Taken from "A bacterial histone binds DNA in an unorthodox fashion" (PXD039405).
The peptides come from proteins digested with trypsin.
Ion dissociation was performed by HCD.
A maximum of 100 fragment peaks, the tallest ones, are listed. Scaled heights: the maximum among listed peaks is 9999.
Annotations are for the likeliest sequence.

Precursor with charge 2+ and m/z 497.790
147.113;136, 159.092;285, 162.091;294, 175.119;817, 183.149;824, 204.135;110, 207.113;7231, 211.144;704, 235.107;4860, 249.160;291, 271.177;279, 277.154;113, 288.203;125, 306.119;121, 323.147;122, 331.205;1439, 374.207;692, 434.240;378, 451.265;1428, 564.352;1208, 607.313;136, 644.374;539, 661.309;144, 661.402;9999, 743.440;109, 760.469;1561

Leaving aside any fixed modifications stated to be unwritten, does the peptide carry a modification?
None to report.

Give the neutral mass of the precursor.
M = (m/z − 1.00728) × 2 = 993.565 Da.

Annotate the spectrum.
y1 +R 175.119
y2 +I 288.203
y3 +Y 451.265
y4 +L 564.352
y5 +P 661.402
y5^2 331.205
y6 +V 760.469
b2 +SF 235.107
y2-NH3 271.177
y3-NH3 434.240
y5-NH3 644.374
y6-NH3 743.440
a2 207.113
int. PL-CO 183.149
int. PL 211.144
int. LY-CO 249.160
int. LY 277.154
int. PLY 374.207

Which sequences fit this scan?
SFVPLYIR (confidence 99%)